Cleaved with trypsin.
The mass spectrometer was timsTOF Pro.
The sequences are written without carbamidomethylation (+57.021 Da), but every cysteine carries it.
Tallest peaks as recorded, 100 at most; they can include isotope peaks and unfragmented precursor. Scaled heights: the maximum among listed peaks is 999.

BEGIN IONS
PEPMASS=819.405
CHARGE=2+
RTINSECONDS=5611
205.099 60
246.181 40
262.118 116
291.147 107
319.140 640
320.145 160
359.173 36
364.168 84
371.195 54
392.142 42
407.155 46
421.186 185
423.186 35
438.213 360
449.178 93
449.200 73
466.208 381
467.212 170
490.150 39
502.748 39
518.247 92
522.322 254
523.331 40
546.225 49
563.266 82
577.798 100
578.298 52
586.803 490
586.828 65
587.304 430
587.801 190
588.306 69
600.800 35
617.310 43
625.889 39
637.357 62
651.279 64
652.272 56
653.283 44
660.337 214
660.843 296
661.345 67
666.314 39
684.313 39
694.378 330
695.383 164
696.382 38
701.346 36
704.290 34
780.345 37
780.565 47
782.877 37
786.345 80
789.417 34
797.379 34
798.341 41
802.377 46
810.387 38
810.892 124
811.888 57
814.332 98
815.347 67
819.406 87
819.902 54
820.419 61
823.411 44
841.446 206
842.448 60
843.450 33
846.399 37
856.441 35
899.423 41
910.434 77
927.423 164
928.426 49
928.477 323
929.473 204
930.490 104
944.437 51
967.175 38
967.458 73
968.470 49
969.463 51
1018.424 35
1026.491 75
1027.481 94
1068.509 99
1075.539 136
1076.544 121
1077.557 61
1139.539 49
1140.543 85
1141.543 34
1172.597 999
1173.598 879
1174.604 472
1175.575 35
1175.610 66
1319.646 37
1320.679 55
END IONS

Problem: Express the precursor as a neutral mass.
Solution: 1636.795 Da. Working: subtract the proton mass 1.00728 from the m/z, then multiply by 2.

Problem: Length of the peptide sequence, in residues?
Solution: 14 residues long.

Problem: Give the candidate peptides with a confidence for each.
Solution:
1. GFNFPFSFGDYIVK, probability 99%

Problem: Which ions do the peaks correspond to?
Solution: 246.181 y2 | 522.322 y4 | 637.357 y5 | 694.378 y6 | 841.446 y7 | 928.477 y8 | 1075.539 y9 | 1172.597 y10 | 586.803 y10++ | 660.337 y11++ | 205.099 b2 | 319.140 b3 | 466.208 b4 | 563.266 b5 | 944.437 b8 | 577.798 y10-H2O++ | 449.178 b4-NH3 | 780.345 b7-NH3 | 291.147 a3 | 438.213 a4 | 810.892 parent-NH3++ | 819.406 parent++ | 262.118 int. FN | 359.173 int. NFP | 407.155 int. SFGD | 449.200 int. GDYI | 651.279 int. PFSFGD | 320.145 b3 iso1 | 467.212 b4 iso1 | 578.298 y10-H2O++ iso1 | 587.304 y10++ iso1 | 587.801 y10++ iso2 | 588.306 y10++ iso3 | 660.843 y11++ iso1 | 661.345 y11++ iso2 | 695.383 y6 iso1 | 696.382 y6 iso2 | 819.902 parent++ iso1 | 842.448 y7 iso1 | 843.450 y7 iso2 | 929.473 y8 iso1 | 1076.544 y9 iso1 | 1077.557 y9 iso2 | 1173.598 y10 iso1 | 1174.604 y10 iso2 | 1175.610 y10 iso3